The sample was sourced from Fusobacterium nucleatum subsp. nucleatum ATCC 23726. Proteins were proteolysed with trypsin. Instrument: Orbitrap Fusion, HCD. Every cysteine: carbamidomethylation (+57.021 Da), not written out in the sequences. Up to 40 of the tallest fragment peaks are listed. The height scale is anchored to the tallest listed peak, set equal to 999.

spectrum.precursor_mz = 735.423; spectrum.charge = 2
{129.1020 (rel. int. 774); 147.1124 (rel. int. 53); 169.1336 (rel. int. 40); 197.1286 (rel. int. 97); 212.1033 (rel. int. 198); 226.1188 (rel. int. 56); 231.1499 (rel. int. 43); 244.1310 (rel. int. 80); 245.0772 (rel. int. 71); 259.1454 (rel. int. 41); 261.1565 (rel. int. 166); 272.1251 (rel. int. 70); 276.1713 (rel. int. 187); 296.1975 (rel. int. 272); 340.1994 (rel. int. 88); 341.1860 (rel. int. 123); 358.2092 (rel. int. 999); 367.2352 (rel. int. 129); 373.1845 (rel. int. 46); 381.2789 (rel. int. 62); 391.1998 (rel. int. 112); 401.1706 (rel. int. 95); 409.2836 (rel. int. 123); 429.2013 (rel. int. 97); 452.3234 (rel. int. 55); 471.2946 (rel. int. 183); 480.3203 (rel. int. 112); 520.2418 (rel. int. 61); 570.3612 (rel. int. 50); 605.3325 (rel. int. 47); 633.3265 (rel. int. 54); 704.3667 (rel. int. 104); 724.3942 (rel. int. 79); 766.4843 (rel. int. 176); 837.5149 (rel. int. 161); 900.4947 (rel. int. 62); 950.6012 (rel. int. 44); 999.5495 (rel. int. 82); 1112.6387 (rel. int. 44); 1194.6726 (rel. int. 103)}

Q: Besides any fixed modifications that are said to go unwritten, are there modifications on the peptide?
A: None to report.

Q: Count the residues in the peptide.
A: It has 13 residues.

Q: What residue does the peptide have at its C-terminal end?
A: K, that is, lysine.

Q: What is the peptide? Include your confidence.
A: FKDEIAPVVIPNK (prob. 99%)

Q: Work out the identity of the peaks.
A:
* 129.1020 = y1-18
* 147.1124 = y1
* 169.1336 = PV-28 internal
* 197.1286 = PV internal
* 212.1033 = PN internal
* 244.1310 = y2-17
* 245.0772 = DE internal
* 259.1454 = b2-17
* 261.1565 = y2
* 276.1713 = b2
* 296.1975 = PVV internal
* 340.1994 = y3-18
* 341.1860 = y3-17
* 358.2092 = y3
* 367.2352 = APVV internal
* 373.1845 = b3-18
* 391.1998 = b3
* 409.2836 = PVVI internal
* 429.2013 = DEIA internal
* 471.2946 = y4
* 520.2418 = b4
* 570.3612 = y5
* 605.3325 = a5
* 633.3265 = b5
* 704.3667 = b6
* 766.4843 = y7
* 837.5149 = y8
* 900.4947 = b8
* 950.6012 = y9
* 999.5495 = b9
* 1112.6387 = b10
* 1194.6726 = y11

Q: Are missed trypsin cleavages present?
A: After K2; 1 in total.

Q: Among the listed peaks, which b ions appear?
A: b2, b3, b4, b5, b6, b8, b9 and b10.

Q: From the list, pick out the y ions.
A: y1, y2, y3, y4, y5, y7, y8, y9 and y11.